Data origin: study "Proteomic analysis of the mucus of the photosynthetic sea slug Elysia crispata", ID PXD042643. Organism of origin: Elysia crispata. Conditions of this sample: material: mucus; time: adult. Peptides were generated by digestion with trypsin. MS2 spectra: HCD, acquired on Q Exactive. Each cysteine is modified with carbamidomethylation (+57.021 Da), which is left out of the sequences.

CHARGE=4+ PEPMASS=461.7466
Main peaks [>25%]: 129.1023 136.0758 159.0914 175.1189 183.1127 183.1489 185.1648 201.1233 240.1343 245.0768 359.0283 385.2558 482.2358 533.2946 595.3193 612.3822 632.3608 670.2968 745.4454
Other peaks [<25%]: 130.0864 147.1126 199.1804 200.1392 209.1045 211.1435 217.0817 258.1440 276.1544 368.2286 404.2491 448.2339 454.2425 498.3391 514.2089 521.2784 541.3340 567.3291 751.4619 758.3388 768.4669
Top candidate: EVDRLEDELLVEKEK, probability 90%
Modifications: none
Chemical formula: C79H134N20O30
Precursor mass error: -0.1 ppm
Explained intensity: 38%
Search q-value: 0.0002
Protein's organism: Elysia crispata
Assigned peaks:
129.1023,y1-H2O+
130.0864,y1-NH3+
147.1126,y1+
201.1233,a2+
258.1440,y2-H2O+
276.1544,y2+
404.2491,y3+
482.2358,b4-H2O+
533.2946,y4+
595.3193,b5-H2O+
632.3608,y5+
745.4454,y6+